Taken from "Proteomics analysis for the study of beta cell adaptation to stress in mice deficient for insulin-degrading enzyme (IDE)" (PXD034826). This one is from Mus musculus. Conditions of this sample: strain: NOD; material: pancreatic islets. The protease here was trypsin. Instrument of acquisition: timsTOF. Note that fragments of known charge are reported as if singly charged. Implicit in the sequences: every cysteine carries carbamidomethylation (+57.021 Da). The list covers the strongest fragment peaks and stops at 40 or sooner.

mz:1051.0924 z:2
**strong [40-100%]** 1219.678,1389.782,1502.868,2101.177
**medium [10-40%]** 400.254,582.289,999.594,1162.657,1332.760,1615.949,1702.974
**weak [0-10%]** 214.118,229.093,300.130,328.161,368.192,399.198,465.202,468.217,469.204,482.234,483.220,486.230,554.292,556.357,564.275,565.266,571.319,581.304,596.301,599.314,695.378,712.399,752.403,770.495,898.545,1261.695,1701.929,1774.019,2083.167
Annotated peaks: y4 (400.254) | y5 (556.357) | y8 (898.545) | y9 (999.594) | y10 (1162.657) | y11 (1219.678) | y12 (1332.760) | y13 (1389.782) | y14 (1502.868) | y15 (1615.949) | y16 (1702.974) | y17 (1774.019) | b2 (214.118) | b3 (328.161) | b4 (399.198) | b5 (486.230) | b6 (599.314) | b7 (712.399) | b16 (1701.929) | b5-H2O (468.217) | b5-NH3 (469.204) | b6-H2O (581.304) | b6-NH3 (582.289) | b7-NH3 (695.378) | a6 (571.319) | precursor (2101.177) | int NN (229.093) | int NNA (300.130)
Possible sequences:
* VNNASLIGLGYTQTLRPGVK 99%
Chemical formula: C93H157N27O28
Calculated mass: 2100.1691 Da
Bond coverage: 13 of 19
Source protein: Non-selective voltage-gated ion channel VDAC3 (Vdac3, Q60931)
Position in protein: 237-256
Organism: Mus musculus